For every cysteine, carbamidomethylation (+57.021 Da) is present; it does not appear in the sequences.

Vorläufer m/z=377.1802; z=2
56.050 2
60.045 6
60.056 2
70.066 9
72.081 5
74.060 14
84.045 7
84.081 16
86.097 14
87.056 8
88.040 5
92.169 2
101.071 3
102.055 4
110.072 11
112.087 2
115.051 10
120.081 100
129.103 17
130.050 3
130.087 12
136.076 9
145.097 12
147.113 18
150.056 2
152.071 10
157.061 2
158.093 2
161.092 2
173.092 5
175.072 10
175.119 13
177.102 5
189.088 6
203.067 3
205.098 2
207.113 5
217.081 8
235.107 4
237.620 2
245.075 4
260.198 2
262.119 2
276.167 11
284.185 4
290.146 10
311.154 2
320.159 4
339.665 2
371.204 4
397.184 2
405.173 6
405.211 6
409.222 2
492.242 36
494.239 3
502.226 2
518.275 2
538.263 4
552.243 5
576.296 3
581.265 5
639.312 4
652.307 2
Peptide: GGFSETR
Reliability: very strong
Calculated monoisotopic mass: 752.3453 Da
Mass error: +0.7 ppm
Matched intensity: 53%
Protein match: Band 4.1-like protein 1 (Epb41l1, Q9Z2H5)
Observed mass: 752.346 Da
Residues whose order the peaks leave open: none
Peak annotations:
m/z 120.081: immonium F
m/z 492.242: y4
m/z 74.060: immonium T
m/z 175.119: y1
m/z 276.167: y2
m/z 115.051: b2
m/z 217.081: SE internal
m/z 87.056: a2
m/z 84.045: immonium E-H2O
m/z 189.088: SE-CO internal
m/z 60.045: immonium S
m/z 405.211: y3
m/z 177.102: GF-CO internal
m/z 207.113: FS-CO internal
m/z 639.312: y5
m/z 235.107: FS internal
m/z 102.055: immonium E
m/z 320.159: y5^2+
m/z 262.119: b3
m/z 112.087: immonium R-NH3
m/z 158.093: y1-NH3
m/z 311.154: y5-H2O^2+
m/z 205.098: GF internal
m/z 237.620: y4-H2O^2+
m/z 339.665: y6-H2O^2+

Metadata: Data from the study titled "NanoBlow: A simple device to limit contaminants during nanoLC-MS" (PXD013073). Organism: Mus musculus. Sample details: material: brain tryptic digest; dose: 100 ng peptide injected. Proteolysis: trypsin. Instrument: Q Exactive; fragmentation: HCD.